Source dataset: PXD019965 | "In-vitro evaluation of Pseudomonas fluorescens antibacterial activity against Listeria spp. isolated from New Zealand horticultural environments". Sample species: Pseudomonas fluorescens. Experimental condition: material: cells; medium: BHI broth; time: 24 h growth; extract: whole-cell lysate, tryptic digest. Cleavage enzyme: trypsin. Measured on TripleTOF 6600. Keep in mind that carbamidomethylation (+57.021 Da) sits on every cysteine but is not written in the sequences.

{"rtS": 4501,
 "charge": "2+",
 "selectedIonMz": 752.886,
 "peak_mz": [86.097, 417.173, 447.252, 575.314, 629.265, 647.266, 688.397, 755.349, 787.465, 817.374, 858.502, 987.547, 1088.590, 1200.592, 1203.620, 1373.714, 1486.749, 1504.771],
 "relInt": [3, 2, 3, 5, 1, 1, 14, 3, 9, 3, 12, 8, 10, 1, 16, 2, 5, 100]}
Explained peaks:
86.097 imm(L/I)
417.173 b4
447.252 y5
629.265 b6-17
987.547 y10
1088.590 y11
1200.592 b12
1203.620 y12
1373.714 y14
1504.771 precursor
Proposed sequence: MGIDTQAVLEAAGTK, probability 0.90
Matched intensity: 74%; Cleavages seen: 6 of 14; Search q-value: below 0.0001; Protein's organism: Pseudomonas fluorescens; Residues whose order the peaks leave open: G2-I3, Q6-E10, G13-K15